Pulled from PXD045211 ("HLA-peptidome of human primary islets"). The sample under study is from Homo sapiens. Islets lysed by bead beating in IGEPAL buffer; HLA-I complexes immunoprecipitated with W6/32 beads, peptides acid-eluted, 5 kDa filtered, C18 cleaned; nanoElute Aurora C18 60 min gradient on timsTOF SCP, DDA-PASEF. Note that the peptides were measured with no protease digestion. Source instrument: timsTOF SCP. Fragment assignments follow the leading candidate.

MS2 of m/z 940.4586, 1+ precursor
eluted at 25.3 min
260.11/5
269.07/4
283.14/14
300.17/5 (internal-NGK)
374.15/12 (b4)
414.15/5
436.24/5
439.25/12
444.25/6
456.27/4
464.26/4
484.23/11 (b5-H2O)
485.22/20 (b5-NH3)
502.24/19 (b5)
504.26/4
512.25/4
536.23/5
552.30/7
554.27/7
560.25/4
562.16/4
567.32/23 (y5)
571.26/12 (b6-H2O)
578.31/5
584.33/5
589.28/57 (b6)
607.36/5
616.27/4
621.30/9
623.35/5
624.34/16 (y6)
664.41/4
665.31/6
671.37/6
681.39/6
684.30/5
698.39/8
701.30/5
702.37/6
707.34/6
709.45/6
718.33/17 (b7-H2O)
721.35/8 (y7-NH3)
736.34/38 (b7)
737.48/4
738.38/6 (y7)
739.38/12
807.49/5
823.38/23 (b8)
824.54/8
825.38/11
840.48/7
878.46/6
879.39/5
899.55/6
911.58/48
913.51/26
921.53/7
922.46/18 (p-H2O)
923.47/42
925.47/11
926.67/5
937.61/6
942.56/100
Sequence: AMNGKSFSV [0.99]
PTMs: none | Formula: C40H65N11O13S | Calculated mass: 939.4484 Da | Cleavages seen: 7 of 8 | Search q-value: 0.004 | From protein: Polyamine-transporting ATPase 13A3 (ATP13A3, Q9H7F0) | Precursor neutral mass: 939.451 Da